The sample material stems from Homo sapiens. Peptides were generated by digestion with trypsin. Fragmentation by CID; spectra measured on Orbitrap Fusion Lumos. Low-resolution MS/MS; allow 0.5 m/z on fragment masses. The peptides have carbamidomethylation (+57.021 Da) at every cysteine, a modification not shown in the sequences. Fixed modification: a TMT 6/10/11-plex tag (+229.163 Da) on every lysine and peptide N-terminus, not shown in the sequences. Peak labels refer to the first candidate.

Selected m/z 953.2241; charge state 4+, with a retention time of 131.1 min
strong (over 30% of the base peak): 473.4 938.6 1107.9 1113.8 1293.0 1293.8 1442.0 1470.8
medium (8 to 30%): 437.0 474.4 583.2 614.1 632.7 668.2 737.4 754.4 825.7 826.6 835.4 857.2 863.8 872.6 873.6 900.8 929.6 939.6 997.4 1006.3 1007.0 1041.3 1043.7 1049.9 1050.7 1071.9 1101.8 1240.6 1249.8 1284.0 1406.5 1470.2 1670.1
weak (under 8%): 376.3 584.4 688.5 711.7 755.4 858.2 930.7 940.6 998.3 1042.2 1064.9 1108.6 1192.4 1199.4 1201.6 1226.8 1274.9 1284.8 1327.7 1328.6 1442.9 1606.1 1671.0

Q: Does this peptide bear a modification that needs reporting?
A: No reportable modification.

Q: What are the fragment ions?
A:
473.4,y2
1293.0,b23++
938.6,b6
474.4,y2 iso1
1049.9,b18++
1470.2,b27++
825.7,b5
939.6,b6 iso1
863.8,b14++
614.1,y10++
668.2,b10++
872.6,y6
1006.3,b17++
1071.9,y20++
826.6,b5 iso1
583.2,b8++
632.7,b9++
857.2,y15++
437.0,y6++
929.6,y7
835.4,b13++
900.8,y16++
873.6,y6 iso1
930.7,y7 iso1
376.3,y1
711.7,b11++
1226.8,y10
688.5,y4

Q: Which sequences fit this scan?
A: HLDMVLPEVASSCGPSTSPSNTSPEAGPSSQPK (confidence 0.99)

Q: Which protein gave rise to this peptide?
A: Inositol hexakisphosphate kinase 1 (IP6K1, Q92551), residues 360 to 392.